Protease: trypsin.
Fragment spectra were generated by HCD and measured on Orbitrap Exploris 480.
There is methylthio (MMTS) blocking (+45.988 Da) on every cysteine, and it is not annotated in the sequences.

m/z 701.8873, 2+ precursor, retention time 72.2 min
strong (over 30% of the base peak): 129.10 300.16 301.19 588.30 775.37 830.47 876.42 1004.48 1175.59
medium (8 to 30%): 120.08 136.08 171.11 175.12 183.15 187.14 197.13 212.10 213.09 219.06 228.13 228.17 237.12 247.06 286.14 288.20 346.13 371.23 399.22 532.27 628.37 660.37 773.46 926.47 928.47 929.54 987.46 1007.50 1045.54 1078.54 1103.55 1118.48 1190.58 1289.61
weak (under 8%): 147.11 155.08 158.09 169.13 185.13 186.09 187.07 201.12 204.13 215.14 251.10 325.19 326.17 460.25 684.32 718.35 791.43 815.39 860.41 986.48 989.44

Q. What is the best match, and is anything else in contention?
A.
1. KVPCVGLSIGVER - 0.99

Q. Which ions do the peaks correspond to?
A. y1-NH3 at 158.09 | y1 at 175.12 | b2 at 228.17 | internal GVE at 286.14 | internal VPC at 346.13 | internal GLSI at 371.23 | y4 at 460.25 | y11 2+ at 588.30 | y6 at 660.37 | y7 at 773.46 | y8 at 830.47 | y9 at 929.54 | y10 at 1078.54 | y11 at 1175.59
Further peaks fit a co-eluting peptide: LGEVQTGWEDLR, 2+, precursor 701.85. Ions: b2 at 171.11 | y2 at 288.20 | b3 at 300.16 | b4 at 399.22 | y4 at 532.27 | y5 at 718.35 | y6 at 775.37 | y7 at 876.42 | y8 at 1004.48 | y9 at 1103.55 | y11 at 1289.61